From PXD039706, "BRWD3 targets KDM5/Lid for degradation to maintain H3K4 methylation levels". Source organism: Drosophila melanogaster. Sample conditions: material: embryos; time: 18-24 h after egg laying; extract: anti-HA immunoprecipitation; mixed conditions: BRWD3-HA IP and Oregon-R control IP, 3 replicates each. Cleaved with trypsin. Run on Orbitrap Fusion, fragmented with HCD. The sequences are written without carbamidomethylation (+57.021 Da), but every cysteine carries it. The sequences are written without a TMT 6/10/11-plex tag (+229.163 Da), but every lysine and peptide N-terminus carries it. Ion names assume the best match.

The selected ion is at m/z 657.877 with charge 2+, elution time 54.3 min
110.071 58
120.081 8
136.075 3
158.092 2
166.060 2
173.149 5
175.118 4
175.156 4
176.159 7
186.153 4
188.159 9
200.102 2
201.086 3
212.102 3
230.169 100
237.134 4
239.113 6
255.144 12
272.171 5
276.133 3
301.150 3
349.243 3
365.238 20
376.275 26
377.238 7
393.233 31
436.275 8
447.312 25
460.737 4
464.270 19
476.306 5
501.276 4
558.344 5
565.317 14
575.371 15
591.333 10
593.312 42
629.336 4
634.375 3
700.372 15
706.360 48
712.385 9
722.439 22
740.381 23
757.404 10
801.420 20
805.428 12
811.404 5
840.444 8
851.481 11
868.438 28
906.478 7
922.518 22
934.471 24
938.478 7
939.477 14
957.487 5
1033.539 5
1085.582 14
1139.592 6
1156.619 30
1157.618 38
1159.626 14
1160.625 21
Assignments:
y(1)	376.275
y(2)	447.312
y(3)	575.371
y(4)	722.439
y(5)	851.481
y(6)	922.518
b(1)	393.233
b(2)	464.270
b(3)	593.312
b(4)	740.381
b(5)	868.438
b(6)	939.477
y(3)-NH3	558.344
a(1)	365.238
a(2)	436.275
a(3)	565.317
a(4)	712.385
a(5)	840.444
Imm-F	120.081
Imm-Y	136.075
whole tag	230.169
Match: YAEFQAK
Confidence: almost certain
Mods: only the fixed ones
Calculated mass: 1313.7385 Da
Share of listed intensity explained: 50%
Protein: Elongation factor 1-gamma (eEF1gamma, Q9NJH0)
Species: Drosophila melanogaster
Precursor neutral mass: 1313.739 Da
Residues whose order the peaks leave open: none